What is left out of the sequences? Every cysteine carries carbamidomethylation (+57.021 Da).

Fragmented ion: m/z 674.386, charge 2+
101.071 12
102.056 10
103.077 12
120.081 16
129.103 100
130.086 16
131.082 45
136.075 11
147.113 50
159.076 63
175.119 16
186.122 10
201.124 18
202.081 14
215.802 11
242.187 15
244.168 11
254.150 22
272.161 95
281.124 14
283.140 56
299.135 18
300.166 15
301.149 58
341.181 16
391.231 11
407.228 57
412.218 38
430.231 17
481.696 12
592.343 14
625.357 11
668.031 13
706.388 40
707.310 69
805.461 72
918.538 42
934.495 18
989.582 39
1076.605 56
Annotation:
| m/z | ion |
|---|---|
| 129.103 | y(1)-H2O |
| 272.161 | b(3) |
| 805.461 | y(7) |
| 159.076 | b(2) |
| 407.228 | y(3) |
| 1076.605 | y(10) |
| 147.113 | y(1) |
| 131.082 | a(2) |
| 918.538 | y(8) |
| 706.388 | y(6) |
| 989.582 | y(9) |
| 412.218 | b(5)-H2O |
| 254.150 | b(3)-H2O |
| 201.124 | int LS |
| 430.231 | b(5) |
| 130.086 | y(1)-NH3 |
| 341.181 | b(4)-H2O |
| 300.166 | int NGK |
| 592.343 | y(5) |
| 244.168 | a(3) |
| 136.075 | Imm-Y |
| 186.122 | int GK |
Proposed sequence: SALSAIVNGKPYK
P(correct): 99%
Other contenders: n/a
Modifications: none | Formula: C61H102N16O18 | Calculated mass: 1346.7558 Da | Protein match: Acyl-CoA synthetase short-chain family member 3, mitochondrial (ACSS3, Q9H6R3) | Location: 653-665

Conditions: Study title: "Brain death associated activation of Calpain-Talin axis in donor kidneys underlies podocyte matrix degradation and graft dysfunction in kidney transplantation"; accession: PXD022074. The sample analysed here came from Homo sapiens. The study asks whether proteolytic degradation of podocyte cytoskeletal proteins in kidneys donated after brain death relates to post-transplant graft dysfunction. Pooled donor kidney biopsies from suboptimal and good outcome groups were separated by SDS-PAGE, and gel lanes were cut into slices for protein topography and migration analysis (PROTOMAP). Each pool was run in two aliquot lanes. The proteins had been digested by trypsin. Measurements were performed with Q Exactive HF as the instrument.